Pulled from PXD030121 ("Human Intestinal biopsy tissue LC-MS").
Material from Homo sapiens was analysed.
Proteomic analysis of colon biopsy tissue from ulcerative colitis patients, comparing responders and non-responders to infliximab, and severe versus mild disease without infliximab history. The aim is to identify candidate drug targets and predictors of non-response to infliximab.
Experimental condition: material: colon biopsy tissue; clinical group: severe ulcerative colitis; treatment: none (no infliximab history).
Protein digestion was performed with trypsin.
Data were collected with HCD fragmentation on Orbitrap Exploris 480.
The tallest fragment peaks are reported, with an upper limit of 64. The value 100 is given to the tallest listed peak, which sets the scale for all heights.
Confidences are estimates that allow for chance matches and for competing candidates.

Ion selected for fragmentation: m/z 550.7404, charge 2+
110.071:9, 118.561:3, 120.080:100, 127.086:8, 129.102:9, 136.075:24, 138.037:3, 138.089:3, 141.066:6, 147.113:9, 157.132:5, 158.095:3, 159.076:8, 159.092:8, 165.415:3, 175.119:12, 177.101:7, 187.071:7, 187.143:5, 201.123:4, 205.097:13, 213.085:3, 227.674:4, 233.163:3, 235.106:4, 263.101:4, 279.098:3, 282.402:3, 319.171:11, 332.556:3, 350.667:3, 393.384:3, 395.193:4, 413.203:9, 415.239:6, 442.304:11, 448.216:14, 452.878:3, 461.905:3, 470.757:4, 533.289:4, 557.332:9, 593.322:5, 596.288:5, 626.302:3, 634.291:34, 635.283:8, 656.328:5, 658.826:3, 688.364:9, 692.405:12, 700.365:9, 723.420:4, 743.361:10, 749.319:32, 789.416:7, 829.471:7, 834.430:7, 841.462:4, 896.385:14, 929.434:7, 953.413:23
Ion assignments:
y1 +R: 175.119
y3 +SG: 319.171
y4 +E: 448.216
y5 +W: 634.291
y6 +D: 749.319
y7 +F: 896.385
y8 +G: 953.413
b2 +FG: 205.097
y1-NH3: 158.095
a2: 177.101
internal FD-CO: 235.106
internal FD: 263.101
Imm-F: 120.080
Imm-W: 159.092
Top candidate: FGFDWESGR
Est. probability: 0.99
Mods: none; Error: -5.5 ppm; Explained intensity: 49%; Bonds covered: 7 of 8; From protein: Ubiquitin carboxyl-terminal hydrolase 24 (USP24, Q9UPU5); Protein positions: 1888-1896; Organism: Homo sapiens; Residues whose order the peaks leave open: S7-G8